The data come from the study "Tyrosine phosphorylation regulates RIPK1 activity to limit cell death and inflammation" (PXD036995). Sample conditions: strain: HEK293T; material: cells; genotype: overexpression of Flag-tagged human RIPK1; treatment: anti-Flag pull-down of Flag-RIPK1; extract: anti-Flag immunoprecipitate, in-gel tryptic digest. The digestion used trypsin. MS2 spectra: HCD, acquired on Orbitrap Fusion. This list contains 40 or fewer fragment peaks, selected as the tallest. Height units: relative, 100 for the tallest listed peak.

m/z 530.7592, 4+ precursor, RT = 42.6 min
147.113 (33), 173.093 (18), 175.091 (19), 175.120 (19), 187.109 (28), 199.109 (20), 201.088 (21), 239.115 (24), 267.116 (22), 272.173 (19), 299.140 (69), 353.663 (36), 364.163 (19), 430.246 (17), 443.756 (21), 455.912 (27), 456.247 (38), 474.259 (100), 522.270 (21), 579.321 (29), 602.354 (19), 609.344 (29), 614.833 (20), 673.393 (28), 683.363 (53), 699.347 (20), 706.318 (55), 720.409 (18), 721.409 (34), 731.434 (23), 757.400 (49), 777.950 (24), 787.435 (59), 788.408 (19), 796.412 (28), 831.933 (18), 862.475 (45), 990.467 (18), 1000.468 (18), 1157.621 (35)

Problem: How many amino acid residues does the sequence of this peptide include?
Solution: 18 amino acid residues.

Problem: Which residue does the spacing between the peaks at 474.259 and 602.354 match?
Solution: Gap of 128.095 observed, consistent with residue mass 128.095 for lysine (K).

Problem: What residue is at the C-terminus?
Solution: That is lysine (K).

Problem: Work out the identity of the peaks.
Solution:
474.259,y4
299.140,a2
787.435,y7
706.318,internal PEHLND
683.363,y12++
456.247,y4-H2O
147.113,y1
673.393,y6
796.412,y14++
455.912,y12+++
443.756,y8++
199.109,internal PT
614.833,y11++
364.163,internal PEH
602.354,y5
831.933,y15++

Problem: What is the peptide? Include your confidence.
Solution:
* YYMAPEHLNDVNAKPTEK: very strong

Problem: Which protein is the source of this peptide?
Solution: Receptor-interacting serine/threonine-protein kinase 1 (RIPK1, Q13546), residues 191 to 208.

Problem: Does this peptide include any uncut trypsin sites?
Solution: There are none.

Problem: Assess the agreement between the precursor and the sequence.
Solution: Calc. m/z 530.7584, error +1.5 ppm.